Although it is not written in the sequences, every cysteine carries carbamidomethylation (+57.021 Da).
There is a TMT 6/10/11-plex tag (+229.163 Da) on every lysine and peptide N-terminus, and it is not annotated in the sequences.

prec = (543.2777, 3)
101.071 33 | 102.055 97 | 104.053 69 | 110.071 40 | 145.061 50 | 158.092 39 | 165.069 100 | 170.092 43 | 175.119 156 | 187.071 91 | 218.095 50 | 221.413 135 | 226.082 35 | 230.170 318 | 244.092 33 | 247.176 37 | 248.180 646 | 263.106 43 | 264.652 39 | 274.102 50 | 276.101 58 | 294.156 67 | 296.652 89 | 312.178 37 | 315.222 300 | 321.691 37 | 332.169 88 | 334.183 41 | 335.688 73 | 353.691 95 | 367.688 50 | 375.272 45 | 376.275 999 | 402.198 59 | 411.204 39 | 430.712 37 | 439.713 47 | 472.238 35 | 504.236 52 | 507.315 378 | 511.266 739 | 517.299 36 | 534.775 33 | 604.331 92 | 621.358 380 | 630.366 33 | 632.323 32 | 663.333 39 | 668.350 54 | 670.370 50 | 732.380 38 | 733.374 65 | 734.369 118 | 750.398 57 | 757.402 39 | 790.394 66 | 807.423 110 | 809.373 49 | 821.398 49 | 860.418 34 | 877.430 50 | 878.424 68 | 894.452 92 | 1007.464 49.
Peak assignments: 376.275 y1 +K | 507.315 y2 +M | 621.358 y3 +N | 750.398 y4 +E | 807.423 y5 +G | 894.452 y6 +S | 663.333 b4 | 734.369 b5 +A | 821.398 b6 +S | 878.424 b7 +G | 1007.464 b8 +E | 604.331 y3-17 | 733.374 y4-17 | 790.394 y5-17 | 877.430 y6-17 | 670.370 b5-64 | 757.402 b6-64 | 860.418 b7-18 | 274.102 int SGE | 101.071 Q immonium | 102.055 E immonium | 104.053 M immonium | 230.170 tag ion
Interpretation: M[+15.9949]QSAASGENMK 99%
Formula: C60[13C]8H116N16[15N]2O23S2
Mass error: +0.1 ppm
Share of listed intensity explained: 46%
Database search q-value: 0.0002
Protein's organism: Oceanidesulfovibrio marinus
Precursor neutral mass: 1626.811 Da
Order not shown by the fragments: M1-A4

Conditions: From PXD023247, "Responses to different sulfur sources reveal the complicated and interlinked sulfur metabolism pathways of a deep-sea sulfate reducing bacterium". Sampled organism(s): Oceanidesulfovibrio marinus. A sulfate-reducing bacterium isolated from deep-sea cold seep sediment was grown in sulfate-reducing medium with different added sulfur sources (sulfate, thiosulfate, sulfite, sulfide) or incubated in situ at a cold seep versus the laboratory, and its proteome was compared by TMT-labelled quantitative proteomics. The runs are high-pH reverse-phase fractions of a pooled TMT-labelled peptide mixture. Conditions of this sample: run type: fraction series; strain: CS1; material: cells. Cleaved with trypsin. Instrument = Q Exactive Plus; fragmentation = HCD.